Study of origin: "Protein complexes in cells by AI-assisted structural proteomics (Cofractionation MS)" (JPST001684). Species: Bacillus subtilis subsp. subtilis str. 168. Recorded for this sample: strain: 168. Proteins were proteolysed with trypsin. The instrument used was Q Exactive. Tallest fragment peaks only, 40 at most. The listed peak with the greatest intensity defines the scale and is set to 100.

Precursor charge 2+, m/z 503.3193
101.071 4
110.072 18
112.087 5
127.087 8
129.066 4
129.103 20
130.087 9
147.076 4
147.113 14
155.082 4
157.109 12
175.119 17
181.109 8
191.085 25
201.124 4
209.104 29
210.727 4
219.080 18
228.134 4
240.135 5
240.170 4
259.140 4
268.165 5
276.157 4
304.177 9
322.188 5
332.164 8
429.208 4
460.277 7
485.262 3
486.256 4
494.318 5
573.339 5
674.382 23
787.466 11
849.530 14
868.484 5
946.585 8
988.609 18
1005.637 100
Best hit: RPLHILTR, probable
Formula: C45H80N16O10; Theoretical neutral mass: 1004.6243 Da; Bonds covered: 2 of 7; From protein: Transcriptional regulatory protein DegU (degU, P13800); Position in protein: 161-168; Taxon: Bacillus subtilis; Neutral mass: 1004.624 Da; Residues the ladder does not order: P2-T7
Interpreted peaks:
110.072 → imm(H)
112.087 → imm(R-NH3)
157.109 → y1-H2O
175.119 → y1
259.140 → y2-NH3
494.318 → parent-H2O++
849.530 → y7
1005.637 → parent